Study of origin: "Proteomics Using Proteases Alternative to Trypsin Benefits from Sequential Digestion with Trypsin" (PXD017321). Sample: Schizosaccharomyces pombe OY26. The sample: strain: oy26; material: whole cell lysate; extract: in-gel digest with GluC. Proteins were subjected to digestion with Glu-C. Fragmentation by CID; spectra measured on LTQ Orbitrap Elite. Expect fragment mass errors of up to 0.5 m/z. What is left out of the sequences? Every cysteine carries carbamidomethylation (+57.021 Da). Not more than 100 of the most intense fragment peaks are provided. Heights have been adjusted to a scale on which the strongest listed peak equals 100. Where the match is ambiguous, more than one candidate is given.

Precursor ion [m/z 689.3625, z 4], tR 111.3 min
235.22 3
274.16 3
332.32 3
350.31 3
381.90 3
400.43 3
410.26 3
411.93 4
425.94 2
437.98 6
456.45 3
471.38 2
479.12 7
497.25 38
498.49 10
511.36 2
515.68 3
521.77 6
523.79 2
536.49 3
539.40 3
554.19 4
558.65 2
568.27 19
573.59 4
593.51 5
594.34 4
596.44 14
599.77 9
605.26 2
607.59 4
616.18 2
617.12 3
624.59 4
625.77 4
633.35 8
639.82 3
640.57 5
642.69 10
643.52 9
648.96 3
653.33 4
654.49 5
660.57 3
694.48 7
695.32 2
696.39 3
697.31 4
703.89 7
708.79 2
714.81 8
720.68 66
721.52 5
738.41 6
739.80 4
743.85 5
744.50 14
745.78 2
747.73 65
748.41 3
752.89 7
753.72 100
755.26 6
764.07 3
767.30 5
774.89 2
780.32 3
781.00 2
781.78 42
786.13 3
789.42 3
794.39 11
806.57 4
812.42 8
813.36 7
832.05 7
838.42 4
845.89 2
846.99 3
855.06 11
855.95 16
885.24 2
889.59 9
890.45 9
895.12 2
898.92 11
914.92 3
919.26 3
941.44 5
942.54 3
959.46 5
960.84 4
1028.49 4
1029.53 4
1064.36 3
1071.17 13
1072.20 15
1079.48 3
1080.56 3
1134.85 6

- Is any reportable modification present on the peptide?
  None to report.

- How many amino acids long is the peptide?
  A total of 25 residues.

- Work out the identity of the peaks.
  497.25 y4; 596.44 y5; 697.31 y6; 812.42 y7; 959.46 y8; 624.59 b6; 1134.85 b10; 568.27 b10^2; 781.78 b15^2; 855.06 b16^2; 898.92 b17^2; 599.77 b17^3; 720.68 b20^3; 794.39 y7-H2O; 889.59 b17-H2O^2; 1071.17 b20-H2O^2

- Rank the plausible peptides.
  GRILIAHLFLPSSVGFSFDTVPHDE, probability 99%

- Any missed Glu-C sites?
  None present.

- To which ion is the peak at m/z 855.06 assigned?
  The ion at m/z 855.06 is b16^2, corresponding to the first 16 residues (GRILIAHLFLPSSVGF), charge 2+.